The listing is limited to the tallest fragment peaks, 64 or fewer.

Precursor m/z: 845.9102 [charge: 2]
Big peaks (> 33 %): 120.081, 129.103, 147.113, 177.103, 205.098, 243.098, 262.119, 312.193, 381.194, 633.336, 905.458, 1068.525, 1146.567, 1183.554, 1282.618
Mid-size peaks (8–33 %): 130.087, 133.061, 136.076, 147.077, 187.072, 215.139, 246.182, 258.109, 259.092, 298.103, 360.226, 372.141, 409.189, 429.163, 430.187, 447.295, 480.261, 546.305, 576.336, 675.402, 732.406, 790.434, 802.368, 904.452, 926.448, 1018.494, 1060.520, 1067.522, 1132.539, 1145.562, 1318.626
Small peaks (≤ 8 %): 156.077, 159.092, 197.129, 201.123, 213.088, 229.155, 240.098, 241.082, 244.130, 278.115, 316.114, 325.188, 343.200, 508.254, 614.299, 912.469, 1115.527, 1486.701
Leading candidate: GFGFVDYDDVETAKK
Probability correct: 99%
Competing matches: none close
PTMs: none
Elemental formula: C77H111N17O26
Calculated mass: 1689.7886 Da
Bond coverage: 11 of 14
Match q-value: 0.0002
Source protein: Serine/arginine-rich splicing factor 2 (NEMVEDRAFT_v1g244349, A7SCR4)
Neutral mass: 1689.806 Da
Peak labels:
147.113 → y1
447.295 → y4
576.336 → y5
675.402 → y6
790.434 → y7
905.458 → y8
1068.525 → y9
1183.554 → y10
1282.618 → y11
1486.701 → y13
205.098 → b2
262.119 → b3
409.189 → b4
508.254 → b5
129.103 → y1-H2O
130.087 → y1-NH3
177.103 → a2
381.194 → a4
480.261 → a5
120.081 → Imm-F
136.076 → Imm-Y

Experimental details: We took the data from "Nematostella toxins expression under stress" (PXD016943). Sampled organism(s): Nematostella vectensis. Protease for the digest: trypsin. Fragmentation: HCD; instrument: Q Exactive.